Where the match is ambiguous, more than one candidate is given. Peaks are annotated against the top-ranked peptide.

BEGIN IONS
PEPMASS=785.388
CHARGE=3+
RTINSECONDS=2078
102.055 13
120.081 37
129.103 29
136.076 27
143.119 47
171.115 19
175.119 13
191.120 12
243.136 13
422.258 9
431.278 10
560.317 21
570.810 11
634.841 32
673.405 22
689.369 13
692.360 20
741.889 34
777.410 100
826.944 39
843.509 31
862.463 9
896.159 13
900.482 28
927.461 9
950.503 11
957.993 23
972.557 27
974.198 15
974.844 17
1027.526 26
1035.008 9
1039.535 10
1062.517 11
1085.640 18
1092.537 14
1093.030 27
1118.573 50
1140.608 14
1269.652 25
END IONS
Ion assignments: 175.119 (y1+ +R), 1118.573 (y10+), 927.461 (y16++), 1035.008 (y19++ +SGA), 1092.537 (y20++ +D), 171.115 (b2+ +GL), 143.119 (a2+), 102.055 (imm. E), 120.081 (imm. F), 136.076 (imm. Y), 1093.030 (y20++ M+1)
Match: GLDSGADDYLTKPFSPAELMAR (confidence 60%) or something else (confidence 40%)
Precursor neutral mass: 2353.142 Da
Looks chimeric with: EILRPGMTELELEGLLEGKAR/3 at m/z 785.43, with 243.136 (b2+), 431.278 (y4+), 560.317 (y5+), 673.405 (y6+), 843.509 (y8+), 972.557 (y9+), 1027.526 (b9+), 1085.640 (y10+), 1140.608 (b10+), 1269.652 (b11+)

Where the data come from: Origin (species): Acididesulfobacillus acetoxydans. Recorded for this sample: strain: DSM 29876; material: cells; medium: anoxic basal medium with glycerol and yeast extract; time: mid-exponential phase; treatment: nitrate as electron acceptor (20 mM nitrate). Digestion enzyme: trypsin. The mass spectrometer used was Orbitrap Exploris 480, with HCD as the fragmentation method.